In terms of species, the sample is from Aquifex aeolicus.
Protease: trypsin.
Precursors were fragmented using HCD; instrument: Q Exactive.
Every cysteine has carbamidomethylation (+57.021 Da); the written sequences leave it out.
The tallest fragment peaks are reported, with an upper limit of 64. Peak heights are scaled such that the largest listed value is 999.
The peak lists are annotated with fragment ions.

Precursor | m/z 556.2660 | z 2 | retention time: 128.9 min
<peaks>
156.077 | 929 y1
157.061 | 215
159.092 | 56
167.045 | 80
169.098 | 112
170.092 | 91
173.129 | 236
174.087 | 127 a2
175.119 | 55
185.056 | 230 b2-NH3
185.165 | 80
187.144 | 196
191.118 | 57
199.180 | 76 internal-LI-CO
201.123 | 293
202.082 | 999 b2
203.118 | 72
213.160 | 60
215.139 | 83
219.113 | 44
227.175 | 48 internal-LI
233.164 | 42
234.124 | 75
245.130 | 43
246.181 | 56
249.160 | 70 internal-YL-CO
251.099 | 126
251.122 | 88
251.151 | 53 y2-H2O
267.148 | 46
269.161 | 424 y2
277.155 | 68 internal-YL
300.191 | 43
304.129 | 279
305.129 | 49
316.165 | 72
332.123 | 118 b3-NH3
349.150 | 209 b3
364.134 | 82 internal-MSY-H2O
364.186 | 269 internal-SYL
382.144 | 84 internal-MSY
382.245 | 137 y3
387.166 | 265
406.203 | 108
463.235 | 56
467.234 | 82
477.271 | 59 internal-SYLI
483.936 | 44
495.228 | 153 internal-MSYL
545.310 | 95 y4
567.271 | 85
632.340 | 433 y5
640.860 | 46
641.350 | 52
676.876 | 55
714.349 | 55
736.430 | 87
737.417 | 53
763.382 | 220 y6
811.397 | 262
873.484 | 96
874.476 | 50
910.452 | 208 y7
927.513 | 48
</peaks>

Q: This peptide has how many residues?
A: Residues: 9.

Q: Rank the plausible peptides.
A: SNFMSYLIH (prob. 99%)

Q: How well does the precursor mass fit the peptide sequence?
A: By calculation the m/z is 556.2657, which means an error of +0.6 ppm.

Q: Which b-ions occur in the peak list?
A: b2 and b3.

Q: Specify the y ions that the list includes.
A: y1, y2, y3, y4, y5, y6 and y7.